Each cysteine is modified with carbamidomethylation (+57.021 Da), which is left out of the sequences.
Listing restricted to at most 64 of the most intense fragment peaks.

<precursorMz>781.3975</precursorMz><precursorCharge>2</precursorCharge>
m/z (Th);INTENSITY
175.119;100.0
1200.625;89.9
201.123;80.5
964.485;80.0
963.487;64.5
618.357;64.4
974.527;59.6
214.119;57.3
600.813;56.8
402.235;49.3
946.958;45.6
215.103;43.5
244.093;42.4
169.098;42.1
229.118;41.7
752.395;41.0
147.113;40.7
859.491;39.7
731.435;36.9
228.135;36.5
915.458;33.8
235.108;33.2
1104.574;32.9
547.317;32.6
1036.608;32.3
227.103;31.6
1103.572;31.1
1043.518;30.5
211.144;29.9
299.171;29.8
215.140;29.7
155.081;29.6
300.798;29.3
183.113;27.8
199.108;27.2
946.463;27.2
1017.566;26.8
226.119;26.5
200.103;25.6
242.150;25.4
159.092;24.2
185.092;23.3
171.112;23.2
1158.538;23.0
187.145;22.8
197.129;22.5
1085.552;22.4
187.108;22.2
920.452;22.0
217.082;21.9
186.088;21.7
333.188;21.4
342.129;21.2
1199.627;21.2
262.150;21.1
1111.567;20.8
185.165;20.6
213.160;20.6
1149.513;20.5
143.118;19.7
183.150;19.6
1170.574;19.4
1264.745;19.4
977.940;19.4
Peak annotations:
y1+: 175.119
y3+: 333.188
y5+: 547.317
y6+: 618.357
y7+: 731.435
y8+: 859.491
y9+: 974.527
y10+: 1103.572
y11+: 1200.625
y11++: 600.813
b2+: 215.103
y10-H2O+: 1085.552
a2+: 187.108
internal PQ[Deamidated]D: 342.129
y10+ isotope: 1104.574
Assignment: VDFPQ[Deamidated]DQLATLTGR
Probability correct: 99%
Elemental formula: C68H108N18O24 | Calculated mass: 1560.7784 Da | Precursor mass error: +1.3 ppm | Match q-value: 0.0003 | Residues the ladder does not order: V1-D2, T10-L11, T12-G13

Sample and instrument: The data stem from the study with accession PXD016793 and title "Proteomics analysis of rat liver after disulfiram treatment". The sample analysed here came from Rattus norvegicus. Conditions of this sample: strain: Sprague-Dawley; material: liver; treatment: none (standard diet alone); dose: 0 mg/kg body weight; medium: standard diet; time: 12 weeks. Digestion: trypsin. Mass spectrometer Q Exactive, fragmentation HCD.